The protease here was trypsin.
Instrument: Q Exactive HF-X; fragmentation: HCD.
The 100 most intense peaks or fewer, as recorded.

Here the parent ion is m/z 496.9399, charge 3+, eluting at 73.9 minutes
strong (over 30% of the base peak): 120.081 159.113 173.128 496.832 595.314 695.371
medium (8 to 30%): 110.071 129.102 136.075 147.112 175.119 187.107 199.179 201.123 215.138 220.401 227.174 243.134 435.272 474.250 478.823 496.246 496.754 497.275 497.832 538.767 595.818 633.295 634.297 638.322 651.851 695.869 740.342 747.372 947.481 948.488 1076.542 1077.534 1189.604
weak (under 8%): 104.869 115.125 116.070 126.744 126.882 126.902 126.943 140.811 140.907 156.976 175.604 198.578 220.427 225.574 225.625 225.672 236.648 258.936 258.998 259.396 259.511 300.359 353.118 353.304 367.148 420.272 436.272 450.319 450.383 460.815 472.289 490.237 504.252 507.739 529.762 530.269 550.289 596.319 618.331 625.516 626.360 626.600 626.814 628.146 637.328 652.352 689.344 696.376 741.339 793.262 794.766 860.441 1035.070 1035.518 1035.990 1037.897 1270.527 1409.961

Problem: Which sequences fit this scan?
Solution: VSILESLEKWER
Chance of being right: 0.99

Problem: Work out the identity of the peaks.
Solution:
* 595.314 = y9^2
* 695.371 = y11^2
* 159.113 = a2
* 175.119 = y1
* 595.818 = y9^2+i
* 1076.542 = y8
* 695.869 = y11^2+i
* 947.481 = y7
* 187.107 = b2
* 538.767 = y8^2
* 747.372 = y5
* 1189.604 = y9
* 651.851 = y10^2
* 948.488 = y7+i
* 474.250 = y7^2
* 860.441 = y6
* 529.762 = y8-H2O^2
* 652.352 = y10^2+i
* 490.237 = y3
* 618.331 = y4
* 596.319 = y9^2+2i
* 696.376 = y11^2+2i

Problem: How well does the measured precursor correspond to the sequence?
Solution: The calculated m/z equals 496.9401; accordingly, the error equals -0.4 ppm.